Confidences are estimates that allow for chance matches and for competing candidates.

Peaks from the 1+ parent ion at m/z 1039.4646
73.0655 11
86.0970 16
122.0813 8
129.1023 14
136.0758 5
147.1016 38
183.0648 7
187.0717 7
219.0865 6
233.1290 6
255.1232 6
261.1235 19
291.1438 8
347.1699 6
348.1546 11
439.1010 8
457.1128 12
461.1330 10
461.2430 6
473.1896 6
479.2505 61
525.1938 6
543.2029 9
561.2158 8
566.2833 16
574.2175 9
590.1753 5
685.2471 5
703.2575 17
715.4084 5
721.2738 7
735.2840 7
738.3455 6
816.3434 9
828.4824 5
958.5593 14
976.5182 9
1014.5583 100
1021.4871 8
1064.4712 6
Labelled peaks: y4 at 479.2505, y5 at 566.2833, b2 at 187.0717, b6 at 561.2158, y4-H2O at 461.2430, b6-H2O at 543.2029, int SPY at 348.1546, imm(L/I) at 86.0970, imm(Y) at 136.0758
Rank 1: GEGETSPYSL
Assignment confidence: probable
Runners-up: none found
Modified residues: none
Formula: C44H66N10O19
Precursor error: +6.5 ppm
Explained intensity: 27%
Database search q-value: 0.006
Protein match: E3 ubiquitin-protein ligase HUWE1 (HUWE1, Q7Z6Z7)
Position in protein: 3417-3426
Organism: Homo sapiens

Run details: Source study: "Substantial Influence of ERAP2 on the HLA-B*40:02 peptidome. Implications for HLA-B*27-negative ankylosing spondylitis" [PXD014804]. Sample organism: Homo sapiens. Sample details: strain: HMy2.C1R transfected with HLA-B*40:02; material: B lymphoblastoid cells; extract: HLA class I-bound peptides (W6/32 immunoaffinity, acid elution). Protease treatment was omitted before the peptides were measured. Acquisition: HCD on Q Exactive.